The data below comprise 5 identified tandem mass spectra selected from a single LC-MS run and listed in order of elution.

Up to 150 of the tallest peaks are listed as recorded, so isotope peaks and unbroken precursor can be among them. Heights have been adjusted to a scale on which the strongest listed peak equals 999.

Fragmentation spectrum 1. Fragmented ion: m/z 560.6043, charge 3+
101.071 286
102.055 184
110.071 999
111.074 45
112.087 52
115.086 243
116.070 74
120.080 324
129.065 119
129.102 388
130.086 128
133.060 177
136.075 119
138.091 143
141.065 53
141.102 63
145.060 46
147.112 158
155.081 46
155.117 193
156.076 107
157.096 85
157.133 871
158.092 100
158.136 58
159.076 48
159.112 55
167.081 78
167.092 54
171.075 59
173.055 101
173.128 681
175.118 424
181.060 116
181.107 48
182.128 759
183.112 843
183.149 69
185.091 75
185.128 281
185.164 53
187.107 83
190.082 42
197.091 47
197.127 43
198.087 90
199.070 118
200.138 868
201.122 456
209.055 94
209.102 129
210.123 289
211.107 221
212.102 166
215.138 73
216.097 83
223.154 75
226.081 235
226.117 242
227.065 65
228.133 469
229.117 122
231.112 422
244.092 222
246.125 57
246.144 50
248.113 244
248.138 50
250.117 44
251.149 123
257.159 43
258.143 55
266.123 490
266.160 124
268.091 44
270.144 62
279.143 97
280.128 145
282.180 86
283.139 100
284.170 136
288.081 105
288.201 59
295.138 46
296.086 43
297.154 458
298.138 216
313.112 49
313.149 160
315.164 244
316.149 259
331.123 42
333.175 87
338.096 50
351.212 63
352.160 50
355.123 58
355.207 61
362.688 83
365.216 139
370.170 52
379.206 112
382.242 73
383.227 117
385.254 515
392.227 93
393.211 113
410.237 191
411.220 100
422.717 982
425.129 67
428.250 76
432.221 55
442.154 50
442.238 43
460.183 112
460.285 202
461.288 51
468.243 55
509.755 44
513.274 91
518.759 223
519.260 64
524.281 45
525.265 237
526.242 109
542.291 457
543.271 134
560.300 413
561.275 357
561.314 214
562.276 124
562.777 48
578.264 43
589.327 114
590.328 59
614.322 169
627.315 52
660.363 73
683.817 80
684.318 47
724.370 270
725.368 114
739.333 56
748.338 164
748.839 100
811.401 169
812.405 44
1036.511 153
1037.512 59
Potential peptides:
#1 ALENESPQSPNASAHK: high, 99%
Theoretical neutral mass: 1678.7911 Da; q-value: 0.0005; Protein: Bm9285 (Bm9285, A0A1U7F3C2); Location: 128-143
Fragment annotation:
- y1, 147.112
- y2, 284.170
- y3, 355.207
- y4, 442.238
- y5, 513.274
- y6, 627.315
- y7, 724.370
- y7^2+, 362.688
- y8, 811.401
- y10, 1036.511
- y10^2+, 518.759
- y13^2+, 683.817
- y14^2+, 748.338
- b2, 185.128
- y1-H2O, 129.102
- y1-NH3, 130.086
- y2-H2O, 266.160
- y5-H2O^2+, 248.138
- y10-H2O^2+, 509.755
- y14-H2O^2+, 739.333
- a2, 157.133
- imm(Q), 101.071
- imm(E), 102.055
- imm(H), 110.071
- imm(H) iso1, 111.074
- a2 iso1, 158.136
- y10^2+ iso1, 519.260
- y13^2+ iso1, 684.318
- y7 iso1, 725.368
- y14^2+ iso1, 748.839
- y8 iso1, 812.405
- y10 iso1, 1037.512

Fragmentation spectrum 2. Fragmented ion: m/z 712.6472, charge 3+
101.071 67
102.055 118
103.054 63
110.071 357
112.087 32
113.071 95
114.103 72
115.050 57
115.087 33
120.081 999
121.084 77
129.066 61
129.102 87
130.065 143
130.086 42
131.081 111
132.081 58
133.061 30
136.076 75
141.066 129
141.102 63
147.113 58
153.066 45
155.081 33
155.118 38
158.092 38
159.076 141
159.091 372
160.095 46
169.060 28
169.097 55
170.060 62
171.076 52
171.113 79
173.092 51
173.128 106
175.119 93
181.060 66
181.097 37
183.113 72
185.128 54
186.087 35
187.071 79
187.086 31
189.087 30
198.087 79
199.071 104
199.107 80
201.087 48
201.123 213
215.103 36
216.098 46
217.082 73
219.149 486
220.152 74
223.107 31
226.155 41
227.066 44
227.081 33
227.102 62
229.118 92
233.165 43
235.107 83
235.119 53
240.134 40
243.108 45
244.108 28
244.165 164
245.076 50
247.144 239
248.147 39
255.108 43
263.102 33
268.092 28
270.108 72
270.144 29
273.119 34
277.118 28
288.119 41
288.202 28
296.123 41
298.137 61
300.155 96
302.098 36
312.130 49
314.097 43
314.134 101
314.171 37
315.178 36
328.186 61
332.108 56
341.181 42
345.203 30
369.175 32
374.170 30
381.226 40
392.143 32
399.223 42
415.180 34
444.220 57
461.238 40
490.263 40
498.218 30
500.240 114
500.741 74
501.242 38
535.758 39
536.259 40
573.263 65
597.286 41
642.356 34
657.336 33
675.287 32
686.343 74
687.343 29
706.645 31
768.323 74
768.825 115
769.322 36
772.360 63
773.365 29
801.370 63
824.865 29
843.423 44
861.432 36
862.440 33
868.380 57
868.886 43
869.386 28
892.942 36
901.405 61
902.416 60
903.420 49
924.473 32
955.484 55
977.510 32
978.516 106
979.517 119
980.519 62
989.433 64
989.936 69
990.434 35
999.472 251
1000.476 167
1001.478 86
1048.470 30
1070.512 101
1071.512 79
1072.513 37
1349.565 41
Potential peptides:
#1 GTGGQSIWGEDFEDEFHPK: high, 99%
Theoretical neutral mass: 2134.9232 Da; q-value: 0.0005; Protein: peptidylprolyl isomerase (bma-cyn-15, A0A0K0JR80); Location: 795-813
Fragment annotation:
- y1, 147.113
- y2, 244.165
- y3, 381.226
- y5, 657.336
- y6, 772.360
- y7, 901.405
- y8, 1048.470
- y11, 1349.565
- y11^2+, 675.287
- y12^2+, 768.323
- y13^2+, 824.865
- y14^2+, 868.380
- y17^2+, 989.433
- b2, 159.076
- b3, 216.098
- b4, 273.119
- y1-H2O, 129.102
- y1-NH3, 130.086
- y2-H2O, 226.155
- b2-H2O, 141.066
- b3-H2O, 198.087
- b4-H2O, 255.108
- a2, 131.081
- precursor-H2O^3+, 706.645
- GGQ internal, 243.108
- GED internal, 302.098
- EDF internal, 392.143
- imm(Q), 101.071
- imm(E), 102.055
- imm(H), 110.071
- imm(F), 120.081
- imm(W), 159.091
- imm(F) iso1, 121.084
- imm(W) iso1, 160.095
- y12^2+ iso1, 768.825
- y12^2+ iso2, 769.322
- y6 iso1, 773.365
- y14^2+ iso1, 868.886
- y14^2+ iso2, 869.386
- y7 iso1, 902.416
- y7 iso2, 903.420
- y17^2+ iso1, 989.936
- y17^2+ iso2, 990.434

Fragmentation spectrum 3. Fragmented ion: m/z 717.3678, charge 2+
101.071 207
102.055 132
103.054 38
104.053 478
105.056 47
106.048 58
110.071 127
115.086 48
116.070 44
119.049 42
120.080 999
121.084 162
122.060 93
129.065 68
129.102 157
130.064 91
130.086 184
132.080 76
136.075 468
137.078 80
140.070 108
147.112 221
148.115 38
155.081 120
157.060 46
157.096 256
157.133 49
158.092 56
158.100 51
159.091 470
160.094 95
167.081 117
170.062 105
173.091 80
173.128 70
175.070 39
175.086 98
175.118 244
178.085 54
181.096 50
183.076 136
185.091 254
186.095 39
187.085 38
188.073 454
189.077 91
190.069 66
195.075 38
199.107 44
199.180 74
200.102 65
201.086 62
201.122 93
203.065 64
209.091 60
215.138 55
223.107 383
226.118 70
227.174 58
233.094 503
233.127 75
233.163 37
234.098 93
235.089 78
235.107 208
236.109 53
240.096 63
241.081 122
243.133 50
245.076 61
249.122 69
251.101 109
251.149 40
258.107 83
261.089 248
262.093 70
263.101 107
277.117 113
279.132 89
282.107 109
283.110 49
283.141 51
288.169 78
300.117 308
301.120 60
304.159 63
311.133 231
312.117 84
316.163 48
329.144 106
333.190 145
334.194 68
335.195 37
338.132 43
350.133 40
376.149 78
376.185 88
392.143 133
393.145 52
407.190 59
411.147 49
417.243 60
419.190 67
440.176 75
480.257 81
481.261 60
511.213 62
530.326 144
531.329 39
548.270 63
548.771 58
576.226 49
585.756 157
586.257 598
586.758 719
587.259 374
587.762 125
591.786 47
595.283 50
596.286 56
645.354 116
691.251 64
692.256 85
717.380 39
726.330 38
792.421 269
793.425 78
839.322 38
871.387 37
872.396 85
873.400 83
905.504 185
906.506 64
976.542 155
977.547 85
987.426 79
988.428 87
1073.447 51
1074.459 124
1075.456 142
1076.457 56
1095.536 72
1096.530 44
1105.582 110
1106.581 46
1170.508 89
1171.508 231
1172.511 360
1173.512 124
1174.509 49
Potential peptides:
#1 EAQEALFDILER: high, 99%
Theoretical neutral mass: 1432.7198 Da; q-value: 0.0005; Protein: Tubulin gamma chain (Bma-tbg-1, A0A0K0IZ79); Location: 116-127
Fragment annotation:
- y1, 175.118
- y2, 304.159
- y3, 417.243
- y4, 530.326
- y5, 645.354
- y6, 792.421
- y7, 905.504
- y8, 976.542
- y9, 1105.582
- b2, 201.086
- b3, 329.144
- y1-NH3, 158.092
- y8-NH3^2+, 480.257
- b2-H2O, 183.076
- b3-H2O, 311.133
- b3-NH3, 312.117
- b4-H2O, 440.176
- b5-H2O, 511.213
- a1, 102.055
- a2, 173.091
- LFD internal, 376.185
- imm(Q), 101.071
- imm(F), 120.080
- imm(F) iso1, 121.084
- y4 iso1, 531.329
- y6 iso1, 793.425
- y7 iso1, 906.506
- y8 iso1, 977.547
- y9 iso1, 1106.581

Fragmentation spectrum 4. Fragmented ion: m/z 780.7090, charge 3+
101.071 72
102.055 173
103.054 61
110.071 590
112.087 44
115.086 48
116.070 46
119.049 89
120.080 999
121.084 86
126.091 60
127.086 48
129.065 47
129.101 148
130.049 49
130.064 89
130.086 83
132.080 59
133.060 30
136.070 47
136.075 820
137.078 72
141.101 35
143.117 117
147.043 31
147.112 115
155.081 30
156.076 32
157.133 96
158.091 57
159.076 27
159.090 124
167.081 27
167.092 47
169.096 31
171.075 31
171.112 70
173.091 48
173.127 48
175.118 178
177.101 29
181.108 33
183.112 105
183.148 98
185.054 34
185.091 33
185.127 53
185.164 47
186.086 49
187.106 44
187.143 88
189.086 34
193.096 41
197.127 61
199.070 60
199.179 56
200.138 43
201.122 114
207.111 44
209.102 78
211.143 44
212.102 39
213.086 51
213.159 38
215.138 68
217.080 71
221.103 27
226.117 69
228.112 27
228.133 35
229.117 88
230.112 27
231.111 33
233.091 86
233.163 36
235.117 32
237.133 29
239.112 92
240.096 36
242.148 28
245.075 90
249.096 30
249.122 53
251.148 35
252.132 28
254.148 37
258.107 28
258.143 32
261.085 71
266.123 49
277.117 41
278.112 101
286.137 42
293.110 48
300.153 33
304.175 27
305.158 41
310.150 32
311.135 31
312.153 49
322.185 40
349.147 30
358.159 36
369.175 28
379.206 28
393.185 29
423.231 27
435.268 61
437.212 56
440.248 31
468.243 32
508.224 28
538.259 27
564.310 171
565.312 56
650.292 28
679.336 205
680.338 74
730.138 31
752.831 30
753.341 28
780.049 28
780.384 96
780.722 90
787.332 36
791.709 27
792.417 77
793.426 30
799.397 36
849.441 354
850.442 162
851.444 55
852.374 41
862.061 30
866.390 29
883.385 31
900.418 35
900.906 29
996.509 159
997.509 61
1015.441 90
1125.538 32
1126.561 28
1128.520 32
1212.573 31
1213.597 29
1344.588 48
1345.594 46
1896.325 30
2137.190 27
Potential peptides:
#1 YNAETHALDLSEFGLDELFR: high, 99%
Theoretical neutral mass: 2339.1070 Da; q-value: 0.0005
Fragment annotation:
- y1, 175.118
- y2, 322.185
- y3, 435.268
- y4, 564.310
- y5, 679.336
- y6, 792.417
- y7, 849.441
- y8, 996.509
- y10, 1212.573
- b2, 278.112
- b3, 349.147
- b7, 787.332
- b8, 900.418
- b9, 1015.441
- b9^2+, 508.224
- b10, 1128.520
- b12, 1344.588
- y1-NH3, 158.091
- y2-H2O, 304.175
- y2-NH3, 305.158
- b2-NH3, 261.085
- b8-NH3, 883.385
- GL-CO internal, 143.117
- AL-CO internal, 157.133
- GL internal, 171.112
- LS-CO internal, 173.127
- HA-CO internal, 181.108
- LS-H2O internal, 183.112
- AL internal, 185.127
- NA internal, 186.086
- SE-CO internal, 189.086
- SE-H2O internal, 199.070
- LS internal, 201.122
- HA internal, 209.102
- SE internal, 217.080
- TH-H2O internal, 221.103
- LD internal, 229.117
- TH internal, 239.112
- DE internal, 245.075
- EF-CO internal, 249.122
- EF internal, 277.117
- GLD internal, 286.137
- ALD internal, 300.153
- THA internal, 310.150
- LDE internal, 358.159
- THAL internal, 423.231
- HALD internal, 437.212
- imm(E), 102.055
- imm(H), 110.071
- imm(R-NH3), 112.087
- imm(F), 120.080
- imm(Y), 136.075
- imm(F) iso1, 121.084
- imm(Y) iso1, 137.078
- y4 iso1, 565.312
- y5 iso1, 680.338
- y6 iso1, 793.426
- y7 iso1, 850.442
- y7 iso2, 851.444
- y8 iso1, 997.509
- b12 iso1, 1345.594

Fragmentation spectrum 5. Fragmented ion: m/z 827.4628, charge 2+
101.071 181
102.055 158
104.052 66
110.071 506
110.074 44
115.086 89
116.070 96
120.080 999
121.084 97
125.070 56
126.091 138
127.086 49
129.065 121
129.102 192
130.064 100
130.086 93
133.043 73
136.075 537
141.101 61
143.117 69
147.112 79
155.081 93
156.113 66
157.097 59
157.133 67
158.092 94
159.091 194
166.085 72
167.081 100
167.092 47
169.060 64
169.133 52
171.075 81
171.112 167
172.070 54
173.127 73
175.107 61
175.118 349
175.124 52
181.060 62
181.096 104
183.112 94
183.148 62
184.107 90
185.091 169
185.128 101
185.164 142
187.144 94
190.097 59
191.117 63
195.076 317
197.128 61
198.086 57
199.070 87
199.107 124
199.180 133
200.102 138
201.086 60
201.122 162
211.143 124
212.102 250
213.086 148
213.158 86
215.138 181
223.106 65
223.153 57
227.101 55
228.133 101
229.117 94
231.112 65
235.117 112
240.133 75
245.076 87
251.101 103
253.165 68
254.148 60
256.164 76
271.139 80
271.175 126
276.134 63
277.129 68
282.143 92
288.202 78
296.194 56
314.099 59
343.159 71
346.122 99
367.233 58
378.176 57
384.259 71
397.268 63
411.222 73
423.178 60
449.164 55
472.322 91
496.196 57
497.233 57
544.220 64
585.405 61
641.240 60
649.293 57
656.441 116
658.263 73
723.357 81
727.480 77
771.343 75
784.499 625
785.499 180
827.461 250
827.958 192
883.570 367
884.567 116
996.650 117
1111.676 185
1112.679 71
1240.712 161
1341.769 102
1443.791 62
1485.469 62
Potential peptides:
#1 NPTTEDLVGAAIALLR: high, 99%
Theoretical neutral mass: 1652.9097 Da; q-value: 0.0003; Protein: procollagen-proline 4-dioxygenase (bma-dpy-18.2, A0A1P6BZ71); Location: 123-138
Fragment annotation:
- y1, 175.118
- y2, 288.202
- y4, 472.322
- y5, 585.405
- y6, 656.441
- y7, 727.480
- y8, 784.499
- y9, 883.570
- y10, 996.650
- y11, 1111.676
- y12, 1240.712
- y13, 1341.769
- b2, 212.102
- b6, 658.263
- b7, 771.343
- y1-NH3, 158.092
- y2-NH3, 271.175
- y3-NH3, 384.259
- b2-NH3, 195.076
- b6-NH3, 641.240
- a2, 184.107
- precursor^2+, 827.461
- GAA internal, 200.102
- VGA internal, 228.133
- AAI internal, 256.164
- TED internal, 346.122
- PTTED internal, 544.220
- imm(E), 102.055
- y8 iso1, 785.499
- precursor^2+ iso1, 827.958
- y9 iso1, 884.567
- y11 iso1, 1112.679

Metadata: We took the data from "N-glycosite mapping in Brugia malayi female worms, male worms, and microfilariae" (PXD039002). Sample source (organism): Brugia malayi. The sample: material: microfilariae; time: microfilariae; treatment: PNGase F deglycosylation in 18O water; extract: total tryptic peptides (no enrichment). The protein sample was treated with trypsin for digestion. Fragment spectra were generated by HCD and measured on Q Exactive.